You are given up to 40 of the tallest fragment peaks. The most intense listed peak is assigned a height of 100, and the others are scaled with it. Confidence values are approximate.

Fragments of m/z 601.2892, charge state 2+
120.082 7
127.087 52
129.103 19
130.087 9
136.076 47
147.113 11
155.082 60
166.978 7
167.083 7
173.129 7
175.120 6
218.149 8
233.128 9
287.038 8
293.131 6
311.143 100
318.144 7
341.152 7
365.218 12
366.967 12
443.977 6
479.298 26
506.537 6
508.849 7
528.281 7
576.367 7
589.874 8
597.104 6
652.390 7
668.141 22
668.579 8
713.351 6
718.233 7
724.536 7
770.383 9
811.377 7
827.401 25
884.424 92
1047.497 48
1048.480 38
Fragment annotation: 147.113 -> y1 +K, 218.149 -> y2 +A, 365.218 -> y3 +F, 528.281 -> y4 +Y, 713.351 -> y6 +GQ, 770.383 -> y7 +G, 827.401 -> y8 +G, 884.424 -> y9 +G, 1047.497 -> y10 +Y, 155.082 -> b2 +GP, 318.144 -> b3 +Y, 129.103 -> y1-18, 130.087 -> y1-17, 127.087 -> a2, 120.082 -> imm. F, 136.076 -> imm. Y
Peptide matches:
1. GPYGGGGQYFAK (near certain, 99%)
Precursor error: +6.2 ppm
Explained intensity: 56%
Bonds covered: 9 of 11
Precursor neutral mass: 1200.564 Da
Residues whose order the peaks leave open: G1-P2, G7-Q8

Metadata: The sample originates from Homo sapiens. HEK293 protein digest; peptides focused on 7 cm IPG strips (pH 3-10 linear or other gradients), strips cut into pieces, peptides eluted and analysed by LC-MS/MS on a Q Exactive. Conditions of this sample: run type: fraction series; strain: HEK293; material: cells; dose: 25 µg peptide; fraction: 06. Fragmentation mode: HCD.